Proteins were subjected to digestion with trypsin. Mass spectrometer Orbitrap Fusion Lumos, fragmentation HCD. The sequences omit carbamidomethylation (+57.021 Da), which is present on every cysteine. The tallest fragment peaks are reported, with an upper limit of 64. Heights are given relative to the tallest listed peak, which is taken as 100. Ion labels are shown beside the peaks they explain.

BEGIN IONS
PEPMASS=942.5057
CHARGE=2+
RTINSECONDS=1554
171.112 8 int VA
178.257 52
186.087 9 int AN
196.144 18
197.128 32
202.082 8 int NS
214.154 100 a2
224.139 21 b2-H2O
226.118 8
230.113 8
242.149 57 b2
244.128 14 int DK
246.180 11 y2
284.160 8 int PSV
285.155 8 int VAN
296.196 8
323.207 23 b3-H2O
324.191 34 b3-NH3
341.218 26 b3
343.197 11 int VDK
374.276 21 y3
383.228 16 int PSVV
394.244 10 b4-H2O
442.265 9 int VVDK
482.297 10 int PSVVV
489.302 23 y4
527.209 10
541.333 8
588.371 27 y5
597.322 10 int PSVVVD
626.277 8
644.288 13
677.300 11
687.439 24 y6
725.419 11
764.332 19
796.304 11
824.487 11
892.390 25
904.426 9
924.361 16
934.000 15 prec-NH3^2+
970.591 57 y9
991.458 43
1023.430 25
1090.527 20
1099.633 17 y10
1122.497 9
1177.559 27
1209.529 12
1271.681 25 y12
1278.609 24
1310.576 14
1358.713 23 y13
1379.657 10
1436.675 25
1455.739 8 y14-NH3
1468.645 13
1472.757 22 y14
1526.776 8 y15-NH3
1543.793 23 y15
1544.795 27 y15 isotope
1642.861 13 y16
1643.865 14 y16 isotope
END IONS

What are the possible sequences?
{"QIVANSGDEPSVVVDKVK": "99%"}